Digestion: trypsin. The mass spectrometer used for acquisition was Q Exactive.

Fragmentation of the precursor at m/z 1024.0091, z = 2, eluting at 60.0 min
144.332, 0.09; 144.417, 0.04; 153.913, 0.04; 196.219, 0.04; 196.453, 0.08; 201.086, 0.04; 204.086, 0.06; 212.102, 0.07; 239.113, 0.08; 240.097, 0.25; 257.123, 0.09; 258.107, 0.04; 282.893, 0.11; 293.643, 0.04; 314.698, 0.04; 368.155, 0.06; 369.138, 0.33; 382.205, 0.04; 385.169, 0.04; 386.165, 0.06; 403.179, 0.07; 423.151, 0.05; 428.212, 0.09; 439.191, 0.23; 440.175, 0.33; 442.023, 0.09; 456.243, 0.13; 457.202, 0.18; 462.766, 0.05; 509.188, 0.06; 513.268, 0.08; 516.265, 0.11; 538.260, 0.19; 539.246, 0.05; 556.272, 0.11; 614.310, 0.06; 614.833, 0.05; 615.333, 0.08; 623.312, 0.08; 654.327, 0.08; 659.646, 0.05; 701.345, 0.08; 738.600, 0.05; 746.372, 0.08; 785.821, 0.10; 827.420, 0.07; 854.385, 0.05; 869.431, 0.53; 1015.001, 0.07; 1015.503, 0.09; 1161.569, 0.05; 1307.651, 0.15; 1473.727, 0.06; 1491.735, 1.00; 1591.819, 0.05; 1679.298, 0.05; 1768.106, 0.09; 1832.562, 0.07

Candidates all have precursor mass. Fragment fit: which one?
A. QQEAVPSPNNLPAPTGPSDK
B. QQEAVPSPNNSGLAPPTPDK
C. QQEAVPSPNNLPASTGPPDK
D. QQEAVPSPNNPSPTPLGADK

Final answer: C, QQEAVPSPNNLPASTGPPDK.

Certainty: 0.99
What each peak is: 201.086 int EA, 212.102 int PN, 239.113 b2-H2O, 240.097 b2-NH3, 257.123 b2, 258.107 int QE, 368.155 b3-H2O, 369.138 b3-NH3, 386.165 b3, 428.212 int QEAV, 439.191 b4-H2O, 440.175 b4-NH3, 456.243 y4, 457.202 b4, 513.268 y5, 538.260 b5-H2O, 539.246 b5-NH3, 556.272 b5, 614.310 y6, 623.312 int PSPNNL, 654.327 y13²⁺, 701.345 y7, 746.372 y15²⁺, 869.431 y9, 1015.001 precursor-H2O²⁺, 1015.503 precursor-H2O²⁺ iso1, 1307.651 y13, 1473.727 y15-H2O, 1491.735 y15